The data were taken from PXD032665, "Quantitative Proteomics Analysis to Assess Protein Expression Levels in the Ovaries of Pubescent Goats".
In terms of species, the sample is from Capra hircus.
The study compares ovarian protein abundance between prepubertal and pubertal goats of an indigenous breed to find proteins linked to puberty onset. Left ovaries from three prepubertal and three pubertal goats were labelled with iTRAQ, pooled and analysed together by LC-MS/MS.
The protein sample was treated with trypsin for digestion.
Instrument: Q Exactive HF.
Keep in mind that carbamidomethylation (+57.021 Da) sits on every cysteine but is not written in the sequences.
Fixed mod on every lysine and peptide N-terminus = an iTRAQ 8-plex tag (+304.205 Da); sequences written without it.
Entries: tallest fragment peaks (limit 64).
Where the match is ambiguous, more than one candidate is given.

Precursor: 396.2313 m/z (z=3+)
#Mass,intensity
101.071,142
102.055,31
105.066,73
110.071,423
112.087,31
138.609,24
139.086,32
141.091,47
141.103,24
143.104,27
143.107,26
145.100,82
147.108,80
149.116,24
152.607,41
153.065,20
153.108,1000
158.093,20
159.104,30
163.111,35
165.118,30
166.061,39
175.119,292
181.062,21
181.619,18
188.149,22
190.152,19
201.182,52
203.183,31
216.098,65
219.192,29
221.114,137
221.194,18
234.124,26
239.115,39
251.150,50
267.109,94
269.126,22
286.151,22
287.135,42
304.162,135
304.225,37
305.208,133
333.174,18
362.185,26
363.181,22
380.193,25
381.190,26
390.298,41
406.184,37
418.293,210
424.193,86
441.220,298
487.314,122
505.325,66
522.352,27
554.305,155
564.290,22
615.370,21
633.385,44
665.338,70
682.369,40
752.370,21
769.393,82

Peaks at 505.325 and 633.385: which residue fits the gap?
The peaks are 128.060 apart, matching glutamine (Q) with residue mass 128.059.

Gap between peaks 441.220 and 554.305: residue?
A gap of 113.085 fits leucine or isoleucine (L/I), residue mass 113.084.

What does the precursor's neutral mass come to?
Neutral mass = 3 × (m/z − 1.00728) = 1185.672 Da.

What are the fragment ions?
175.119 y1; 304.162 y2; 441.220 y3; 221.114 y3^2+; 554.305 y4; 682.369 y5; 769.393 y6; 418.293 b1; 505.325 b2; 633.385 b3; 158.093 y1-NH3; 286.151 y2-H2O; 287.135 y2-NH3; 424.193 y3-NH3; 665.338 y5-NH3; 333.174 y5-NH3^2+; 752.370 y6-NH3; 487.314 b2-H2O; 615.370 b3-H2O; 390.298 a1; 216.098 internal SQ; 239.115 internal HE-CO; 251.150 internal IH; 267.109 internal HE; 380.193 internal IHE; 101.071 imm Q; 102.055 imm E; 110.071 imm H; 112.087 imm R-NH3

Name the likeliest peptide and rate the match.
  ISQIHER (0.99)

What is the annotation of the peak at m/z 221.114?
For m/z 221.114, the assignment is y3^2+: the last 3 residues (HER), charge 2+.

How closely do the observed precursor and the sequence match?
The theoretical value, m/z 396.2330, yields a relative error of -4.4 ppm.